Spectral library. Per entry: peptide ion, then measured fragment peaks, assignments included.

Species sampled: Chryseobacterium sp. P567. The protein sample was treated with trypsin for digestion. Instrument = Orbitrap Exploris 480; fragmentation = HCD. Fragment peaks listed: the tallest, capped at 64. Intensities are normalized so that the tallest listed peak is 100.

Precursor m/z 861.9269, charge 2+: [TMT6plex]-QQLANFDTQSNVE
119.081 5
120.081 28 F immonium
148.061 9 y1
186.087 7 int AN
186.124 18 int NV-CO
198.087 9 int QS-H2O
199.071 10 int DT-H2O
202.082 29 int SN
214.119 10 int NV
216.098 8 int QS
217.082 9 int DT
230.114 16 int TQ
230.170 19 intact tag
234.124 6 int NF-CO
247.129 19 y2
256.129 9
262.119 8 int NF
263.103 9 int FD
299.135 5
300.189 9
301.151 12 int SNV
312.131 6
313.115 5
327.131 6
330.234 5 a1
335.708 13
346.140 6
358.229 22 b1
376.276 5
377.146 6 int NFD
392.730 6
414.161 6
444.264 5
458.293 6 a2
466.264 18
486.288 46 b2
489.360 7
556.784 6
565.287 10
571.377 12 a3
573.809 10
574.302 15
599.372 73 b3
664.332 6
670.409 81 b4
672.843 5
681.846 5
756.455 6 a5
784.451 100 b5
788.400 5
790.397 6
903.524 15 a6
931.519 42 b6
1029.520 10 b7-NH3
1046.547 86 b7
1103.579 7
1129.583 9 b8-H2O
1147.596 31 b8
1164.627 5
1235.570 5
1247.657 5 a9
1257.642 5 b9-H2O
1275.654 12 b9
1476.729 5 b11
Probability: 99%